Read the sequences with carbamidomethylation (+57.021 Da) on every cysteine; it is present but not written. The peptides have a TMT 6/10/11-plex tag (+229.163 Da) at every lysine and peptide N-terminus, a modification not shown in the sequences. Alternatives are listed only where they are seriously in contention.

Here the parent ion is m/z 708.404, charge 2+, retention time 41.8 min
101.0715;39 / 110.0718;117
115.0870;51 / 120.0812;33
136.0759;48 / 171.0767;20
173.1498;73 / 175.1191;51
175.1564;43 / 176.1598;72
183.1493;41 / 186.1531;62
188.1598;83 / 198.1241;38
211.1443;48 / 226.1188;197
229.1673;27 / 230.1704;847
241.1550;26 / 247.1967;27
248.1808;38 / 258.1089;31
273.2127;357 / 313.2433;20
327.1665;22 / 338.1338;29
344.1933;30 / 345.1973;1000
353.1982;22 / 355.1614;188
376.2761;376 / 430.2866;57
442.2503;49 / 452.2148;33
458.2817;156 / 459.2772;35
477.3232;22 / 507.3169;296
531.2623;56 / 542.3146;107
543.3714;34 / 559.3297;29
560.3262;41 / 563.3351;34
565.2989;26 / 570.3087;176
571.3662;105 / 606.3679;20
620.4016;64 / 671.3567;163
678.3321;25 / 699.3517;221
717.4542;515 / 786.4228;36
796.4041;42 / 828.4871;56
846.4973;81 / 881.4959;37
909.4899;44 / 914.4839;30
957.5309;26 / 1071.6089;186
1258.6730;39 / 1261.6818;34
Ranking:
1. DPQEPIMK 99%
Explained intensity: 71%
Backbone bonds with an ion: 7 of 7
Annotation: y1 (376.2761), y2 (507.3169), y3 (620.4016), y4 (717.4542), y5 (846.4973), y7 (1071.6089), b1 (345.1973), b2 (442.2503), b3 (570.3087), b4 (699.3517), b5 (796.4041), b6 (909.4899), y5-H2O (828.4871), y6-NH3 (957.5309), a3 (542.3146), a4 (671.3567), a6 (881.4959), internal-PI-CO (183.1493), internal-PQ-CO (198.1241), internal-PI (211.1443), internal-PQ (226.1188), internal-QE (258.1089), internal-PQE (355.1614), internal-PQEP (452.2148), internal-PQEPI (565.2989), Q immonium (101.0715), intact tag (230.1704)

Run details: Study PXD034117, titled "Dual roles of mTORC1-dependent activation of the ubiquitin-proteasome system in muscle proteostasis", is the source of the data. Taxonomy: Mus musculus. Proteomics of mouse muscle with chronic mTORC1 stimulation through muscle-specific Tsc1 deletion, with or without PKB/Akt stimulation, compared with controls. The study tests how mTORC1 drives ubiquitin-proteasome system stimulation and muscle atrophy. Cleavage enzyme: trypsin. Acquisition was done on Q Exactive HF.